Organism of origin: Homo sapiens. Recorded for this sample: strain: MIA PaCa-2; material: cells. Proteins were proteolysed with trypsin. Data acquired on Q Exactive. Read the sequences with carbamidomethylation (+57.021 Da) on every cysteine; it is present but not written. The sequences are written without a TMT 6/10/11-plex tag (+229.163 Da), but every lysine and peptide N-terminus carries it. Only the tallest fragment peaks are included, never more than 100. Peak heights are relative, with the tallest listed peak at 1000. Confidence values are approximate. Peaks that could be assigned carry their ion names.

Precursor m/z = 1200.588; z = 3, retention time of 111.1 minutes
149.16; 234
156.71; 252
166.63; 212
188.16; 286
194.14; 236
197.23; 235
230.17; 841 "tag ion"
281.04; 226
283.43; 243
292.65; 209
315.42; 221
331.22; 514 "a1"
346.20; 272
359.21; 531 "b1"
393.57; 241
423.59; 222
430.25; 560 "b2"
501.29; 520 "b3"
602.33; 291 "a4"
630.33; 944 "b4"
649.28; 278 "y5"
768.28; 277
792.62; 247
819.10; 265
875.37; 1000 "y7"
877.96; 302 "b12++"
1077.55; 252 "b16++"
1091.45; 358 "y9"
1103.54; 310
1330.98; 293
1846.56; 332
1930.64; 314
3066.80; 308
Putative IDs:
1. EAAEPLSEPKEDQEAAELLSEPEEESER - 0.90
Modified residues: only the fixed ones | Theoretical neutral mass: 3598.7416 Da | Intensity explained: 54% | Measured neutral mass: 3598.742 Da | Residues whose order the peaks leave open: P5-D12, Q13-A16, E17-L19, S20-E21, P22-E23, E24-R28